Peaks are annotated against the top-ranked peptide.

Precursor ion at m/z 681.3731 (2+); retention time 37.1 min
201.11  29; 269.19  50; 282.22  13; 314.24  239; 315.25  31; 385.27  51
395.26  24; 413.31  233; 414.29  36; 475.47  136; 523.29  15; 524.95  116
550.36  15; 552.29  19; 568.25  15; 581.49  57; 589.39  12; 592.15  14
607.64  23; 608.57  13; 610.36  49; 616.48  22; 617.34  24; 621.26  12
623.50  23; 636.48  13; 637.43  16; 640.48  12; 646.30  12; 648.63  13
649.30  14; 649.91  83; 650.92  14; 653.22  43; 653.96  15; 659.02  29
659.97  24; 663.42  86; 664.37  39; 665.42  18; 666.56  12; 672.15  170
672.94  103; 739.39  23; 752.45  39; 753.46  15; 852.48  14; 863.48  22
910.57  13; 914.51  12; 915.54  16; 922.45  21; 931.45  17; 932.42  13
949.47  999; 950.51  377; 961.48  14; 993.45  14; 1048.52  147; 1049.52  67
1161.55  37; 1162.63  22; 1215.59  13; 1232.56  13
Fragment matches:
ion	m/z
b2	201.11
b3	314.24
a4	385.27
b4	413.31
b4 13C	414.29
y8++	475.47
y4	523.29
y9++	524.95
y10++	581.49
y5	610.36
b6	623.50
p-H2O++	672.15
y6	739.39
b7	752.45
b7 13C	753.46
y8	949.47
y8 13C	950.51
y9	1048.52
y9 13C	1049.52
y10	1161.55
y10 13C	1162.63
b11	1215.59
ID: SLIVPLESQM[Oxidation]TK (confidence 99%)
PTMs: oxidation on M10 | Theoretical neutral mass: 1360.7272 Da | Explained intensity: 74% | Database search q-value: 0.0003 | Observed mass: 1360.732 Da | Order taken from the database: S1-L2, P5-L6, Q9-T11

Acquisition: The sample: run type: standard; material: synthetic tryptic peptide pool. The mass spectrometer used was Orbitrap Fusion ETD, with CID as the fragmentation method. MS2 resolution: low (0.5 m/z tolerance). Material: synthetic peptides.